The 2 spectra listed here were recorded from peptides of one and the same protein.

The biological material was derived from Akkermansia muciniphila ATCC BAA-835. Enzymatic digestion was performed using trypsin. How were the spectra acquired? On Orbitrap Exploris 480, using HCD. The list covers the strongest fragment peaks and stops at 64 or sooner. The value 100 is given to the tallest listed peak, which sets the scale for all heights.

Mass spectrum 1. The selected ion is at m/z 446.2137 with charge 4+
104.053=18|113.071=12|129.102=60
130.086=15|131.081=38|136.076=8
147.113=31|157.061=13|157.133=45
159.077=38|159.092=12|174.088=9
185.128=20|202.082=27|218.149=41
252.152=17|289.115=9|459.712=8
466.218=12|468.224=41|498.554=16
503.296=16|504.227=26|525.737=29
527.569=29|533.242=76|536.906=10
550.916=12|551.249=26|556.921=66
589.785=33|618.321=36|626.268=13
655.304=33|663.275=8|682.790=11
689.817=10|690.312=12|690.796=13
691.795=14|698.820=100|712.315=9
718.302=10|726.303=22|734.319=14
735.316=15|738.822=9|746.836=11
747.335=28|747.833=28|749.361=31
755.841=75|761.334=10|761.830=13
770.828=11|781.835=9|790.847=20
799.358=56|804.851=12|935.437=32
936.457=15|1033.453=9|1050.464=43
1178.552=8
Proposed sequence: IASNSMKDWMDREAK
Certainty: 0.99
Matched peaks:
104.053=18 <immonium M>|113.071=12 <unassigned>|129.102=60 <y1-H2O>
130.086=15 <y1-NH3>|131.081=38 <internal-AS-CO>|136.076=8 <unassigned>
147.113=31 <y1>|157.061=13 <unassigned>|157.133=45 <a2>
159.077=38 <internal-AS>|159.092=12 <immonium W>|174.088=9 <internal-SN-CO>
185.128=20 <b2>|202.082=27 <internal-SN>|218.149=41 <y2>
252.152=17 <y4++>|289.115=9 <internal-SNS>|459.712=8 <y7-NH3++>
466.218=12 <y11+++>|468.224=41 <y7++>|498.554=16 <unassigned>
503.296=16 <y4>|504.227=26 <y12+++>|525.737=29 <y8++>
527.569=29 <unassigned>|533.242=76 <y13+++>|536.906=10 <unassigned>
550.916=12 <unassigned>|551.249=26 <unassigned>|556.921=66 <y14+++>
589.785=33 <y9++>|618.321=36 <y5>|626.268=13 <unassigned>
655.304=33 <y10++>|663.275=8 <unassigned>|682.790=11 <unassigned>
689.817=10 <y11-H2O++>|690.312=12 <y11-NH3++>|690.796=13 <unassigned>
691.795=14 <unassigned>|698.820=100 <y11++>|712.315=9 <unassigned>
718.302=10 <unassigned>|726.303=22 <unassigned>|734.319=14 <unassigned>
735.316=15 <unassigned>|738.822=9 <unassigned>|746.836=11 <y12-H2O++>
747.335=28 <y12-NH3++>|747.833=28 <y12-NH3++ 13C>|749.361=31 <y6>
755.841=75 <y12++>|761.334=10 <unassigned>|761.830=13 <unassigned>
770.828=11 <unassigned>|781.835=9 <unassigned>|790.847=20 <y13-NH3++>
799.358=56 <y13++>|804.851=12 <unassigned>|935.437=32 <y7>
936.457=15 <unassigned>|1033.453=9 <unassigned>|1050.464=43 <y8>
1178.552=8 <y9>

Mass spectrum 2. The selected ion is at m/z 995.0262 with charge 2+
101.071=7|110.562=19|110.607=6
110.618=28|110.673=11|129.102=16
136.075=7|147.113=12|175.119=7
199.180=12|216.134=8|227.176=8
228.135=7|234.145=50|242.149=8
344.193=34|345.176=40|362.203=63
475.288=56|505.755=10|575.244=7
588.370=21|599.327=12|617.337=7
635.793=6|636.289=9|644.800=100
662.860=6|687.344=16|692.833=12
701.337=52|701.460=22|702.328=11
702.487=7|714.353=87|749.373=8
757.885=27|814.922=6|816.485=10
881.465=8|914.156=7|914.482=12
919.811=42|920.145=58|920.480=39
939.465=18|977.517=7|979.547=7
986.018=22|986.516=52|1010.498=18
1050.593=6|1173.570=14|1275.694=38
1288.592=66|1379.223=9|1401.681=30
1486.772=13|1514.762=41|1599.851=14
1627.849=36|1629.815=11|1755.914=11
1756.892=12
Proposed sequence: LNSAGRDPGAAYDLLIQSK
Certainty: 0.99
Matched peaks:
101.071=7 <immonium Q>|110.562=19 <unassigned>|110.607=6 <unassigned>
110.618=28 <unassigned>|110.673=11 <unassigned>|129.102=16 <y1-H2O>
136.075=7 <immonium Y>|147.113=12 <y1>|175.119=7 <unassigned>
199.180=12 <internal-LL-CO>|216.134=8 <y2-H2O>|227.176=8 <internal-LL>
228.135=7 <b2>|234.145=50 <y2>|242.149=8 <internal-IQ>
344.193=34 <y3-H2O>|345.176=40 <y3-NH3>|362.203=63 <y3>
475.288=56 <y4>|505.755=10 <b11++>|575.244=7 <internal-PGAAYD>
588.370=21 <y5>|599.327=12 <b6>|617.337=7 <unassigned>
635.793=6 <b13-H2O++>|636.289=9 <b13-NH3++>|644.800=100 <b13++>
662.860=6 <unassigned>|687.344=16 <unassigned>|692.833=12 <b14-NH3++>
701.337=52 <b14++>|701.460=22 <y6>|702.328=11 <unassigned>
702.487=7 <unassigned>|714.353=87 <b7>|749.373=8 <b15-NH3++>
757.885=27 <b15++>|814.922=6 <unassigned>|816.485=10 <y7>
881.465=8 <y17++>|914.156=7 <unassigned>|914.482=12 <unassigned>
919.811=42 <unassigned>|920.145=58 <unassigned>|920.480=39 <unassigned>
939.465=18 <b10>|977.517=7 <unassigned>|979.547=7 <y8>
986.018=22 <precursor-H2O++>|986.516=52 <precursor-NH3++>|1010.498=18 <b11>
1050.593=6 <y9>|1173.570=14 <b12>|1275.694=38 <y12>
1288.592=66 <b13>|1379.223=9 <unassigned>|1401.681=30 <b14>
1486.772=13 <a15>|1514.762=41 <b15>|1599.851=14 <a16>
1627.849=36 <b16>|1629.815=11 <unassigned>|1755.914=11 <b17>
1756.892=12 <unassigned>

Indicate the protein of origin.
Uncharacterized protein (Amuc_1910, B2UNK8).

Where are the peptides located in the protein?
LNSAGRDPGAAYDLLIQSK (58-76), IASNSMKDWMDREAK (96-110).

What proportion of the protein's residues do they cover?
34 of 426 residues; coverage 8%.